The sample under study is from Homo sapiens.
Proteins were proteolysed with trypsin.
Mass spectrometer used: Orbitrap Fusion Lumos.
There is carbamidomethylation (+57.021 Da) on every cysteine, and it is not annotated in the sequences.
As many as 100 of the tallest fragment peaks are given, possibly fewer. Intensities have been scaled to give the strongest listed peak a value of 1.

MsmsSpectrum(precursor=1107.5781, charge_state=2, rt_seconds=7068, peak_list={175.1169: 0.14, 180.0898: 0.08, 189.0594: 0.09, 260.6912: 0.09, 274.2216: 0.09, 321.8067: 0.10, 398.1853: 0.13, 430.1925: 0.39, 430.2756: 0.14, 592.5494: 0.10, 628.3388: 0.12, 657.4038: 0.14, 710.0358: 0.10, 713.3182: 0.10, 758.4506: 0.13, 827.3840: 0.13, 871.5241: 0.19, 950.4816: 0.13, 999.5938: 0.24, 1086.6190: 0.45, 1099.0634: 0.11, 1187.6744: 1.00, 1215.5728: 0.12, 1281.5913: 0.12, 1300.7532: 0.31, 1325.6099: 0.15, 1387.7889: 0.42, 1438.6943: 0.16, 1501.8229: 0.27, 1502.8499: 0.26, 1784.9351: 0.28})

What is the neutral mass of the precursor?
The neutral mass is 2213.142 Da, from (m/z − 1.00728) × 2.

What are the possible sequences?
GKEDPWNSITSGALTGAVLAAR (prob. 0.99)

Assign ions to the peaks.
y1+ at 175.1169; b4+ at 430.1925; y4+ at 430.2756; y7+ at 657.4038; b6+ at 713.3182; y8+ at 758.4506; y9+ at 871.5241; y19++ at 950.4816; y11+ at 999.5938; y12+ at 1086.6190; parent-NH3++ at 1099.0634; y13+ at 1187.6744; b11+ at 1215.5728; y14+ at 1300.7532; b13-H2O+ at 1325.6099; y15+ at 1387.7889; b14-H2O+ at 1438.6943; y16+ at 1501.8229; y18+ at 1784.9351

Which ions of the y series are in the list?
y1, y4, y7, y8, y9, y11, y12, y13, y14, y15, y16, y18 and y19.

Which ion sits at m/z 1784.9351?
It is y18+ at m/z 1784.9351: the last 18 residues (PWNSITSGALTGAVLAAR), charge 1+.